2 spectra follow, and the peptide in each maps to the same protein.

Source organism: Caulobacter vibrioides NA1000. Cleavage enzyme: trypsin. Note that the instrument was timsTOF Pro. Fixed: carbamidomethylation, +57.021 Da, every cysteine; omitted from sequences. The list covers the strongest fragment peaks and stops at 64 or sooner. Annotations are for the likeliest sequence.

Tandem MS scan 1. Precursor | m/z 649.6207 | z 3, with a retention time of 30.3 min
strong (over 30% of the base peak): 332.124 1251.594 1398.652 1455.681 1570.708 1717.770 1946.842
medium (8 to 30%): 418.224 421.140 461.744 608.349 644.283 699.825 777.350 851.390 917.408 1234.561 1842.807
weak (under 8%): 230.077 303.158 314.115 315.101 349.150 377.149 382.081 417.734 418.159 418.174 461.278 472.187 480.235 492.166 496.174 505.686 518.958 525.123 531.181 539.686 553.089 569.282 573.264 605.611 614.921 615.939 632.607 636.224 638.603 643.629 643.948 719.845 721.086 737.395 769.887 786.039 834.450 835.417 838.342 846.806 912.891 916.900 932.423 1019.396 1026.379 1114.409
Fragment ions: 461.278 [y4], 608.349 [y5 +F], 737.395 [y6 +E], 834.450 [y7 +P], 417.734 [y7++], 569.282 [y10++ +TDS], 1251.594 [y11 +N], 1398.652 [y12 +F], 699.825 [y12++], 1455.681 [y13 +G], 1570.708 [y14 +D], 1717.770 [y15 +F], 573.264 [y15+++], 916.900 [y16++ +D], 230.077 [b2 +ND], 377.149 [b3 +F], 492.166 [b4 +D], 1026.379 [b9], 1234.561 [y11-NH3], 719.845 [y13-NH3++], 777.350 [y14-NH3++], 531.181 [b5-H2O], 349.150 [a3], 643.629 [parent-H2O+++], 643.948 [parent-NH3+++], 1946.842 [parent], 418.159 [internal-NTDS]
Likeliest peptide: NDFDGFNTDSPEFGRTK (99%)

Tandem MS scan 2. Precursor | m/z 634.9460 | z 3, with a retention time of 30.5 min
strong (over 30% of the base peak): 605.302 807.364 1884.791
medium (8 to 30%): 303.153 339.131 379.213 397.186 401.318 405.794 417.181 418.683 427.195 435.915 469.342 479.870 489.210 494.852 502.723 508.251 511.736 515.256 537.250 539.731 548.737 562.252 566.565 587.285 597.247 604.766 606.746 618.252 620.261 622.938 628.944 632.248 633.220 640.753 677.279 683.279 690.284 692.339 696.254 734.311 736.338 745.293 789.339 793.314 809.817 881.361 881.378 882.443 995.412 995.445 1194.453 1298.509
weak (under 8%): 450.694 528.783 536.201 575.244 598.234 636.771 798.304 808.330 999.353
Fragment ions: 379.213 [y3 +FGR], 508.251 [y4 +E], 605.302 [y5 +P], 303.153 [y5++], 692.339 [y6 +S], 807.364 [y7 +D], 511.736 [y9++ +NT], 562.252 [b5], 677.279 [b6 +D], 734.311 [b7 +G], 881.378 [b8 +F], 995.412 [b9 +N], 548.737 [b10++ +T], 1298.509 [b12 +DS], 587.285 [y5-H2O], 789.339 [y7-H2O], 502.723 [y9-H2O++], 604.766 [y11-H2O++], 397.186 [b4-H2O], 489.210 [b9-H2O++], 539.731 [b10-H2O++], 1194.453 [b11-NH3], 597.247 [b11-H2O++], 640.753 [b12-H2O++], 628.944 [parent-H2O+++]
Likeliest peptide: GKNDFDGFNTDSPEFGR (99%)

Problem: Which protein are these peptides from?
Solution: Vitamin B12 receptor (CCNA_01826, A0A0H3C7I0).

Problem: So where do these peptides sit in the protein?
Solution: GKNDFDGFNTDSPEFGR (256-272), NDFDGFNTDSPEFGRTK (258-274).

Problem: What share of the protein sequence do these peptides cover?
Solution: Sequence coverage: 19/650 residues, 3%.